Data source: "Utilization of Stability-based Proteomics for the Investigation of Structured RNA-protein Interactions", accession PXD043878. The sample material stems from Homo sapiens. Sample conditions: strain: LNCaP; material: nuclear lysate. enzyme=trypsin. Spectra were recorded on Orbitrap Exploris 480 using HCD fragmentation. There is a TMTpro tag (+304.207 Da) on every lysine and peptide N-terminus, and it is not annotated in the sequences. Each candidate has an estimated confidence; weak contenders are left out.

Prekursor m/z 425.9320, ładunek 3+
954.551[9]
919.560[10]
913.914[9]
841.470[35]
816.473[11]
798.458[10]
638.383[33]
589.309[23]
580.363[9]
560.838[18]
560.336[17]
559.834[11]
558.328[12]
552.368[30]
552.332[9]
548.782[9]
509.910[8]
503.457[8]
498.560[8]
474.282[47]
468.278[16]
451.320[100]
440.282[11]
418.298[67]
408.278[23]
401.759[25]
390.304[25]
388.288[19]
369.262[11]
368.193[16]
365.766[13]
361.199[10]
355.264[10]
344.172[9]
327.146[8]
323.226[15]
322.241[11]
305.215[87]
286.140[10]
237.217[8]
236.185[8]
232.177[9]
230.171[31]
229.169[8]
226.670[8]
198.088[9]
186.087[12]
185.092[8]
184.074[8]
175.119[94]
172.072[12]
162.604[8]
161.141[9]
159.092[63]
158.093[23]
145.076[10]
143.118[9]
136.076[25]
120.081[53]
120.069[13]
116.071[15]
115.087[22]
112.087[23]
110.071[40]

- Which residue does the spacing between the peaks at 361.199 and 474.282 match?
  A difference of 113.083 is observed; it matches leucine or isoleucine (L/I), residue mass 113.084.

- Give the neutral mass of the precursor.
  Mass (neutral) 1274.774 Da, computed as (m/z − 1.00728) × 3.

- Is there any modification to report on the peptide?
  No modifications to list.

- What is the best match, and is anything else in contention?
    IIRDLWR, 0.99

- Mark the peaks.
  112.087: immonium R-17, 158.093: y1-17, 159.092: immonium W, 175.119: y1, 305.215: cleaved tag, 344.172: y2-17, 361.199: y2, 390.304: a1, 401.759: b4^2, 418.298: b1, 474.282: y3, 589.309: y4, 841.470: y6-17

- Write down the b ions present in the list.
  b1 and b4.